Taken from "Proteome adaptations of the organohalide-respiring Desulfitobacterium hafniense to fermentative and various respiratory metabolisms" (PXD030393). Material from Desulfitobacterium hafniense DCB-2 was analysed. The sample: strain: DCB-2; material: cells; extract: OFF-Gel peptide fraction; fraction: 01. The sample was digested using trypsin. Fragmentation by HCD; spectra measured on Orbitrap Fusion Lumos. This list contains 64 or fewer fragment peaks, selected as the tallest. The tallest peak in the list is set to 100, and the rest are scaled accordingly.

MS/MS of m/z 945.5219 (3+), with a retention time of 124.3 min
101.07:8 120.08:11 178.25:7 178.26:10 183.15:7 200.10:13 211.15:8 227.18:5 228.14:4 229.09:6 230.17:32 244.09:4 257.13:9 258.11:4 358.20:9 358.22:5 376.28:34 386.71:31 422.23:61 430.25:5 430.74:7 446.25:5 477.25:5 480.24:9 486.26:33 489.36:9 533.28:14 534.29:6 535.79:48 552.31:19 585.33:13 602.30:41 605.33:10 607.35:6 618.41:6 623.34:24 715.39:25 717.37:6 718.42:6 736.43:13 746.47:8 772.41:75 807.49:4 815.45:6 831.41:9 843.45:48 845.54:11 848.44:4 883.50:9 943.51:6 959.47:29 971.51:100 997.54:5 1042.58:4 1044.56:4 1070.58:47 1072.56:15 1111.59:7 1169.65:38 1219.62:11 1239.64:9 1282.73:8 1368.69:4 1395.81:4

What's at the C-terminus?
Lysine, symbol K.

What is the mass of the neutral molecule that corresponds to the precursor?
That works out to 2833.544 Da: (m/z − 1.00728) × 3.

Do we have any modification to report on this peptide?
Yes. What should be reported: a TMT 6/10/11-plex tag on the N-terminus and a TMT 6/10/11-plex tag on K21.

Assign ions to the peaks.
Q immonium 101.07 | F immonium 120.08 | cleaved tag 230.17 | y1 376.28 | b2 446.25 | y2 489.36 | b3 533.28 | y3 618.41 | b5 717.37 | y4 746.47 | b6 831.41 | y5 845.54 | b7 959.47 | a8 1044.56 | b8 1072.56 | b9 1219.62

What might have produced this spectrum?
[TMT6plex]-SESPSNQIFPIFANEVVQELK[TMT6plex] [0.99]